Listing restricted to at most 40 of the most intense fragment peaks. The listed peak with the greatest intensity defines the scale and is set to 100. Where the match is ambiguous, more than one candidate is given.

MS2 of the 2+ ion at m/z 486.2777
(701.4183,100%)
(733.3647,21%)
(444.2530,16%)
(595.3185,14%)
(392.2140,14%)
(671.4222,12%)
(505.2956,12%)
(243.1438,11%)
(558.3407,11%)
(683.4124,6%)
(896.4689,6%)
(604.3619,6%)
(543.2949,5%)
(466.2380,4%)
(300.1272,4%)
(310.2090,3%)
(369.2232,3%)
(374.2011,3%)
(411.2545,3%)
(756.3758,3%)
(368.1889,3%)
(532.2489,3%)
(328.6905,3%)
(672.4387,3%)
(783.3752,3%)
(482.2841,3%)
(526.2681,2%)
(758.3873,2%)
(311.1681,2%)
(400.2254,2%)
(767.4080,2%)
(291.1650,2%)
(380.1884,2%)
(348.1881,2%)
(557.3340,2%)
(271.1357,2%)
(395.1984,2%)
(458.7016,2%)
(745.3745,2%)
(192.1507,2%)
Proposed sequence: (cam)-NVPVITGSK (confidence 0.70); none of these (confidence 0.30)
Precursor neutral mass: 970.541 Da
Fragment matches: y(3) (291.1650), y(4) (392.2140), y(5) (505.2956), y(6) (604.3619), y(7) (701.4183), b(2) (271.1357), b(3) (368.1889), y(4)-H2O (374.2011), y(7)-H2O (683.4124), a(2) (243.1438), int PVI (310.2090)

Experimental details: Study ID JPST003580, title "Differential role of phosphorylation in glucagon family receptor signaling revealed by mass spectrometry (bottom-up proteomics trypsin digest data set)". Source organism: Homo sapiens. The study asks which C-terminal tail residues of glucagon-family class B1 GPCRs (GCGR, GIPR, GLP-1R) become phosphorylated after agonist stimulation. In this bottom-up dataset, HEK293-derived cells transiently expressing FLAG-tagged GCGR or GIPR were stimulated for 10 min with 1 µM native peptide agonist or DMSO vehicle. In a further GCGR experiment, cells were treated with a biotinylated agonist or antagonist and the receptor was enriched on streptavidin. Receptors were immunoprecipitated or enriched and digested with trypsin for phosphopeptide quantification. Sample details: strain: FreeStyle 293-F; material: cells; treatment: biotinylated GCGR agonist; dose: 1 µM; time: 10 min. The protein sample was treated with trypsin for digestion.